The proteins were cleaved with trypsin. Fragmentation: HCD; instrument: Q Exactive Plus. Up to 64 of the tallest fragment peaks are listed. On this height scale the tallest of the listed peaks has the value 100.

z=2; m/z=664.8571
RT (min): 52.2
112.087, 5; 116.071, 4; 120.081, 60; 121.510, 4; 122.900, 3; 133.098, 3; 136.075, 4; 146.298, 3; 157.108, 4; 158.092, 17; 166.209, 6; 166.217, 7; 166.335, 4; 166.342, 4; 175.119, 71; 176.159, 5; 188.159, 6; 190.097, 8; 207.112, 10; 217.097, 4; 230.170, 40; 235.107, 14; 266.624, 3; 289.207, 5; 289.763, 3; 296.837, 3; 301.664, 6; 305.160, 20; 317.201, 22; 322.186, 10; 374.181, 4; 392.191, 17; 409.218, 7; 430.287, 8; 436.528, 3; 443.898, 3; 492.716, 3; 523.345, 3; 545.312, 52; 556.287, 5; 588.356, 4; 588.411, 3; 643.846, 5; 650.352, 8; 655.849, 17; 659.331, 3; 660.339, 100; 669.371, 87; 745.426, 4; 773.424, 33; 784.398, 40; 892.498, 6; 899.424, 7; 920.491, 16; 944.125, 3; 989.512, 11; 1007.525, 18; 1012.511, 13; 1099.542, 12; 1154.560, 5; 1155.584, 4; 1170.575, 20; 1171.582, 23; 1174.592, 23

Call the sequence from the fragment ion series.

Precursor record: m/z 664.8571 | charge 2+ | neutral mass 1327.700 Da.

y fragments, read from the C-terminus, starting with one water and one proton (19.018):
y1 175.119: +156.101 = R
y2 322.186: +147.067 = F
y3 409.218: +87.032 = S
y4 556.287: +147.069 = F
y5 669.371: +113.084 = L/I
y6 784.398: +115.027 = D
y7 899.424: +115.026 = D
y8 1012.511: +113.087 = L/I
From: last y ion; to: whole peptide (MH+); difference: 316.20 = S with the terminal +229.16

Stepping through the b ions from the N-terminus, beginning from a proton (1.007):
b1 317.201: +316.194 = S with the terminal +229.16
b2 430.287: +113.086 = L/I
b3 545.312: +115.025 = D
b4 660.339: +115.027 = D
b5 773.424: +113.085 = L/I
b6 920.491: +147.067 = F
b7 1007.525: +87.034 = S
MH+ - H2O - last b ion: 303.17 = a gap (could be F + R, in either order)

The peptide that matches is [TMT6plex]-SLDDLFSFR, with a calculated mass of 1327.698 Da. Telling L from I takes more than these masses.

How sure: 99%
Annotation: 175.119: y1 | 322.186: y2 | 409.218: y3 | 556.287: y4 | 669.371: y5 | 784.398: y6 | 899.424: y7 | 1012.511: y8 | 317.201: b1 | 430.287: b2 | 545.312: b3 | 660.339: b4 | 773.424: b5 | 920.491: b6 | 1007.525: b7 | 157.108: y1-H2O | 158.092: y1-NH3 | 305.160: y2-NH3 | 392.191: y3-NH3 | 989.512: b7-H2O | 289.207: a1 | 745.426: a5 | 892.498: a6 | 655.849: precursor-H2O 2+ | 207.112: FS-CO internal | 217.097: FS-H2O internal | 235.107: FS internal | 112.087: imm. R-NH3 | 120.081: imm. F | 230.170: whole tag